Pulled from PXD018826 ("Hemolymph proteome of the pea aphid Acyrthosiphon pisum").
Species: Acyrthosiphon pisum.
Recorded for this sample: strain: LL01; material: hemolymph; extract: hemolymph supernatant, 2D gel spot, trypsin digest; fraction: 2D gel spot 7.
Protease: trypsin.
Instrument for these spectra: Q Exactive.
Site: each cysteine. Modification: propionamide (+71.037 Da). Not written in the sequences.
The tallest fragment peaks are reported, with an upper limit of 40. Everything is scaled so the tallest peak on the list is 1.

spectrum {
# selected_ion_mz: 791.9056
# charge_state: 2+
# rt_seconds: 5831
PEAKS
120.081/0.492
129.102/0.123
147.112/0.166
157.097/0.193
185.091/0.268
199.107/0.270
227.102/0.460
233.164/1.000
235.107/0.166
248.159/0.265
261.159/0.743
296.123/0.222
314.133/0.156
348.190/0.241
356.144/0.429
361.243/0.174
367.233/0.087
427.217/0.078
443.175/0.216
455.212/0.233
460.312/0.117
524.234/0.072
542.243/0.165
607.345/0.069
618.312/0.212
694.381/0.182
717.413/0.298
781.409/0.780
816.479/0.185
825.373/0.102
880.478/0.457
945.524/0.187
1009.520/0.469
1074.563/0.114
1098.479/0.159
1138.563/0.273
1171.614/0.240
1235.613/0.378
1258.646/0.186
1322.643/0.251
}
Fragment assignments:
imm. F	120.08
y1-18	129.10
y1	147.11
int SP-28	157.10
int SP	185.09
int PE-28	199.11
int PE	227.10
a2	233.16
int FS	235.11
y2	248.16
b2	261.16
int SPE-18	296.12
int SPE	314.13
b3	348.19
int PEE	356.14
y3	361.24
int SPEE	443.18
int PEEV	455.21
y4	460.31
int PEEVS	542.24
y5	607.35
y11^2	618.31
y6	694.38
y7-64	717.41
y7	781.41
y8-64	816.48
y8	880.48
y9-64	945.52
y9	1009.52
y10-64	1074.56
y10	1138.56
y11-64	1171.61
y11	1235.61
y12-64	1258.65
y12	1322.64
Peptide call: IFSPEEVSSM[Oxidation]VLTK - 0.99
Mods: oxidation on M10
Chemical formula: C70H115N15O24S
Calculated mass: 1581.7960 Da
Explained intensity: 95%
Cleavages seen: 12 of 13
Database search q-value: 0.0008
Source protein: Heat shock 70 kDa protein cognate 4 (A0A8R2A6W2)
Protein positions: 114-127
Species: Acyrthosiphon pisum